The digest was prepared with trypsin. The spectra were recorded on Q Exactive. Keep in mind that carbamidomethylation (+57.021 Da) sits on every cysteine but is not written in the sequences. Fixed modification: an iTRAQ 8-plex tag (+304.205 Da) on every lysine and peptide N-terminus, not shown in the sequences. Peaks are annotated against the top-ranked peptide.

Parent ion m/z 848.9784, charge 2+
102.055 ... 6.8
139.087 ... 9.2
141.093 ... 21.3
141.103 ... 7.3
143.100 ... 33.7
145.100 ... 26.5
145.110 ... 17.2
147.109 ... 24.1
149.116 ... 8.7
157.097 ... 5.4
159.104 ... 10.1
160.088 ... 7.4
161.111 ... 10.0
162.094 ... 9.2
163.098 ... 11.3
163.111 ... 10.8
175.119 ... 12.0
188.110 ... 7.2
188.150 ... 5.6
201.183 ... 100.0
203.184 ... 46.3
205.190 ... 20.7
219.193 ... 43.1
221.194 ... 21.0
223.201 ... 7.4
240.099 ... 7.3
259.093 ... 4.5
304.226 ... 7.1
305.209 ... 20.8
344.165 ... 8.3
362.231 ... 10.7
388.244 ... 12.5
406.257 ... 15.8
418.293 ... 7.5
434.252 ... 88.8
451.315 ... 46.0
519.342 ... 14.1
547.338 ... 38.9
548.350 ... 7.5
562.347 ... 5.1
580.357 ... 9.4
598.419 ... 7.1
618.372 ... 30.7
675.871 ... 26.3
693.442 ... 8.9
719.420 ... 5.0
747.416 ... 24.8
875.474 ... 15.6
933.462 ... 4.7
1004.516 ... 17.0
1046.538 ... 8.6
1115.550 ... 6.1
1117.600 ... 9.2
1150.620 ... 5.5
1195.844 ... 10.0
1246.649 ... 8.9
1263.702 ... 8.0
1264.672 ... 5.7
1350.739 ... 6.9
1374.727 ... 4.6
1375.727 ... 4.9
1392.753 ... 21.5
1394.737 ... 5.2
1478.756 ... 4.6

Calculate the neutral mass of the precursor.
The m/z less the proton mass (1.00728), all multiplied by 2, is 1695.942 Da.

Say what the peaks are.
| m/z | ion |
|---|---|
| 102.055 | E immonium |
| 305.209 | tag ion |
| 406.257 | a1 |
| 434.252 | b1 |
| 451.315 | y1 |
| 519.342 | a2 |
| 547.338 | b2 |
| 562.347 | y2-H2O |
| 580.357 | y2 |
| 618.372 | b3 |
| 693.442 | y3 |
| 719.420 | a4 |
| 747.416 | b4 |
| 875.474 | b5 |
| 1004.516 | b6 |
| 1117.600 | b7 |
| 1150.620 | y7 |
| 1246.649 | b8 |
| 1263.702 | y8 |

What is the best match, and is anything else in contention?
ELAEQELEK, probability 99%

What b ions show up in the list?
b1, b2, b3, b4, b5, b6, b7 and b8.